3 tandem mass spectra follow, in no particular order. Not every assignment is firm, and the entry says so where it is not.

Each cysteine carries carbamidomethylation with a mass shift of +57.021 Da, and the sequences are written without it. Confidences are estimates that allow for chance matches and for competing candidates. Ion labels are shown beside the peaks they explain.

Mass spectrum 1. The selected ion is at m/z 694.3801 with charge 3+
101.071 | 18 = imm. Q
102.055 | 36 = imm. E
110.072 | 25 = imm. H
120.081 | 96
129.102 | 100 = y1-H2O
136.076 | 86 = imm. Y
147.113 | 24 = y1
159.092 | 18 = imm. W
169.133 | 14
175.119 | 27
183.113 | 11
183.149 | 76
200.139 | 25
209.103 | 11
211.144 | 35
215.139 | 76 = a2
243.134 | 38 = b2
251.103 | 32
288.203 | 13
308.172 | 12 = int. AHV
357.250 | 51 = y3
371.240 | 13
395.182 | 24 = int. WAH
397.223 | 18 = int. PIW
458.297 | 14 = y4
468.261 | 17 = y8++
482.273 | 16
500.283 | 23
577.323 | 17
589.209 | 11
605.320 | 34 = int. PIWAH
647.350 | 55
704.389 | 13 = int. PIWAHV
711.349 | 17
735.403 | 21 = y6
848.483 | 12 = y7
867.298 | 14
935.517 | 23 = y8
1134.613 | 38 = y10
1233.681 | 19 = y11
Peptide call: IEPIWAHVAQSLYNTPIK at M+1
Conf.: 0.99
Competing matches: -
Precursor neutral mass: 2080.118 Da (M+1 peak) | Residues the ladder does not order: I1-E2, P3-H7, A9-Q10, Y13-N14, P16-I17

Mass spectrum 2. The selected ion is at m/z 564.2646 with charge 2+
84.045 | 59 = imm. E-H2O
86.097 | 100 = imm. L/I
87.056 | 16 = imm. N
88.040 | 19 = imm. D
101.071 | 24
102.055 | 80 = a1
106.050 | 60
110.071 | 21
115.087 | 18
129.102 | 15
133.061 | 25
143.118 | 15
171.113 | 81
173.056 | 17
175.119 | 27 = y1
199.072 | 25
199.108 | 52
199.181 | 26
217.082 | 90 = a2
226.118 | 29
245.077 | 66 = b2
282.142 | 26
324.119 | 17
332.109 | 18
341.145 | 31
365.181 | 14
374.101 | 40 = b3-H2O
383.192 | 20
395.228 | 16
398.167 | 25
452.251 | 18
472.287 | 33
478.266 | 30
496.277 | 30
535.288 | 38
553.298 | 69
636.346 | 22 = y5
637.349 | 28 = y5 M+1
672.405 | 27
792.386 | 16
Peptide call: EDM[Oxidation]VNYALR at M+1
Conf.: 0.35
Competing matches: -
Precursor neutral mass: 1126.515 Da (M+1 peak)

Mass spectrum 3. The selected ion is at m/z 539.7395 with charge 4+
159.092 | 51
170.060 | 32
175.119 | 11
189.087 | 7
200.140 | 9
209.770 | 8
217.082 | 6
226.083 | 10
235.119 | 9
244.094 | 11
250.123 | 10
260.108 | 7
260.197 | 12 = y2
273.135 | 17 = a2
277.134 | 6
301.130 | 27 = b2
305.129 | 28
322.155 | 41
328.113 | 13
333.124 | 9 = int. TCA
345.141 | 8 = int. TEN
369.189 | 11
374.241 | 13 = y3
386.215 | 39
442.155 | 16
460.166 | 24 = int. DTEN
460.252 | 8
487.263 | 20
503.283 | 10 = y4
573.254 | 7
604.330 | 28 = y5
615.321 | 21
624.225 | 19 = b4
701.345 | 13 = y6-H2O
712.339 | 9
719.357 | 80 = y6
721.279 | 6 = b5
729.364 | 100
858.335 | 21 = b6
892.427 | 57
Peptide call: HYCYPHFTCAVDTENIK at M+1
Conf.: 0.99
Competing matches: -
Precursor neutral mass: 2154.929 Da (M+1 peak) | Residues the ladder does not order: H1-Y2, C3-Y4, F7-V11, I16-K17

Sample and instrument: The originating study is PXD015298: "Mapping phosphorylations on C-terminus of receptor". In terms of species, the sample is from Spodoptera frugiperda. Enzymatic digestion was performed using trypsin. The experiment used Q Exactive HF as its mass spectrometer. Charge deconvolution was applied to those fragments whose charge was readable.